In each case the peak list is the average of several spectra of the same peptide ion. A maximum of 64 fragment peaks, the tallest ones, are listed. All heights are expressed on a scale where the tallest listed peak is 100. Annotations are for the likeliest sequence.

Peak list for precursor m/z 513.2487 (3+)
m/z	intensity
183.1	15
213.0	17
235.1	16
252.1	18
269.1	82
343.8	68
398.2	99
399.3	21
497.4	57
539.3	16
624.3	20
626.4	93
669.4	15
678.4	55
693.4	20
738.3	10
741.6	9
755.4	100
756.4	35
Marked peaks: b6 (755.4), b3 (398.2), b5 (626.4), b2 (269.1), y6²⁺ (343.8), b4 (497.4), b6 iso1 (756.4), b3 iso1 (399.3), b2-NH3 (252.1), y6-NH3 (669.4)
Peptide candidates: {"MHEVEEPPAEITR": "very high, 99%"}
Elemental formula: C65H104N18O23S
Calculated monoisotopic mass: 1536.7242 Da
Matched intensity: 77%
Residues whose order the peaks leave open: M1-H2, P8-R13

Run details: This sample is of Zea mays origin. Precursors were fragmented using HCD. Fragments were measured at unit resolution, so match them within 0.5 m/z.